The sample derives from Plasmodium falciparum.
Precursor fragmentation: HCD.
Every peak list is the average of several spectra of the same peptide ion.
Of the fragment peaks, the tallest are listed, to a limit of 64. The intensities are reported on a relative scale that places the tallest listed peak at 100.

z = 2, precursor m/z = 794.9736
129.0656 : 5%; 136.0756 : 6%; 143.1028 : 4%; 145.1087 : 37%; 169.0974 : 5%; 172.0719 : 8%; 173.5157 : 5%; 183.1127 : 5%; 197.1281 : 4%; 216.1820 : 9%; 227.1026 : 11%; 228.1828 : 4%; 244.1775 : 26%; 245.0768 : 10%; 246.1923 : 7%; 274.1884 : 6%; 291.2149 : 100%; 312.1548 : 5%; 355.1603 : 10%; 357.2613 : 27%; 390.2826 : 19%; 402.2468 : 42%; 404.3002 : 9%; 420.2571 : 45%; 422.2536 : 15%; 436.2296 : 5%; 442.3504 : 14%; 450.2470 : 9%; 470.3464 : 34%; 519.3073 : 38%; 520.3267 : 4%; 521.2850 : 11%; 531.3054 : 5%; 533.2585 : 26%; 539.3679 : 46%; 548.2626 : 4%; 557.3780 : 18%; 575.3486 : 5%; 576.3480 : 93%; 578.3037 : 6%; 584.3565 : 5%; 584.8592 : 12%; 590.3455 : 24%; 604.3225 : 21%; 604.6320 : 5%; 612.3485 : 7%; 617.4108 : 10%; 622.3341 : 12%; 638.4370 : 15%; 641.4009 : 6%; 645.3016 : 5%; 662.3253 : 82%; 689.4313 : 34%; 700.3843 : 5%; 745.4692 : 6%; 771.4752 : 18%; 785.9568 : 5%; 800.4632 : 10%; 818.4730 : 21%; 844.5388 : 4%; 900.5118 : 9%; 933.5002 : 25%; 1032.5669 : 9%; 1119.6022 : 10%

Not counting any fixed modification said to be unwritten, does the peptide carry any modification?
Yes. On the peptide: an iTRAQ 4-plex tag on the N-terminus and an iTRAQ 4-plex tag on K12.

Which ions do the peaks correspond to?
y1 = 291.21 | y2 = 420.26 | y4 = 576.35 | y5 = 689.43 | y6 = 818.47 | y7 = 933.50 | y8 = 1032.57 | y9 = 1119.60 | b1 = 244.18 | b2 = 357.26 | b3 = 470.35 | b4 = 557.38 | b6 = 771.48 | b7 = 900.51 | y1-NH3 = 274.19 | y2-H2O = 402.25 | y6-H2O = 800.46 | b4-H2O = 539.37 | b5-H2O = 638.44 | a1 = 216.18 | a3 = 442.35 | int. DE = 245.08 | tag ion = 145.11

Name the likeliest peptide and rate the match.
[iTRAQ4plex]-VILSVDEIGVEK[iTRAQ4plex] [very high, 99%]

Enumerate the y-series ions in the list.
y1, y2, y4, y5, y6, y7, y8 and y9.